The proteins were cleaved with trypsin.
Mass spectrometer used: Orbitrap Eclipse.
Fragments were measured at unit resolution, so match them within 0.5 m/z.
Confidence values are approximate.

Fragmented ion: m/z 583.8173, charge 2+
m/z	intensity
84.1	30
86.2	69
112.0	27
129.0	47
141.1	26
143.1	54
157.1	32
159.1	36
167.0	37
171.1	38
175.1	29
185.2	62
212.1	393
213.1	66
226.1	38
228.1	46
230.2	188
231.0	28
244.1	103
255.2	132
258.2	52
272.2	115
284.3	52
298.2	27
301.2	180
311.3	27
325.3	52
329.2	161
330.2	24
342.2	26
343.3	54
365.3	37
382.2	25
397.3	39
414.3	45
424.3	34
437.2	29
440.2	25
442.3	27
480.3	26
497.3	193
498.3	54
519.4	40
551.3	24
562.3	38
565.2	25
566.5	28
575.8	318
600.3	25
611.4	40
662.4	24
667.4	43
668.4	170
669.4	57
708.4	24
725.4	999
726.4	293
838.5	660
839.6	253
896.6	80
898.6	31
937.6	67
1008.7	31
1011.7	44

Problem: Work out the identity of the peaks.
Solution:
* 86.2 = immonium L/I
* 141.1 = b(2)-H2O
* 159.1 = b(2)
* 175.1 = y(1)
* 212.1 = b(3)-H2O
* 230.2 = b(3)
* 255.2 = y(2)-NH3
* 272.2 = y(2)
* 301.2 = a(4)
* 311.3 = b(4)-H2O
* 329.2 = b(4)
* 382.2 = y(3)-H2O
* 414.3 = a(5)
* 424.3 = b(5)-H2O
* 442.3 = b(5)
* 480.3 = y(4)-NH3
* 497.3 = y(4)
* 498.3 = y(4) 13C
* 611.4 = y(5)
* 668.4 = y(6)
* 669.4 = y(6) 13C
* 708.4 = y(7)-NH3
* 725.4 = y(7)
* 726.4 = y(7) 13C
* 838.5 = y(8)
* 839.6 = y(8) 13C
* 937.6 = y(9)
* 1008.7 = y(10)

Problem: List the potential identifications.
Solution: ASAVLGGNPQPR
Confidence in the match: 0.99

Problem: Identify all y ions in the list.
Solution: y1, y2, y4, y5, y6, y7, y8, y9 and y10.

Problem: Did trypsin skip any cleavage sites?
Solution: Count: 0.

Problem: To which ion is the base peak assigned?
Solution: Ion y(7) is the peak at m/z 725.4: the last 7 residues (GGNPQPR), charge 1+.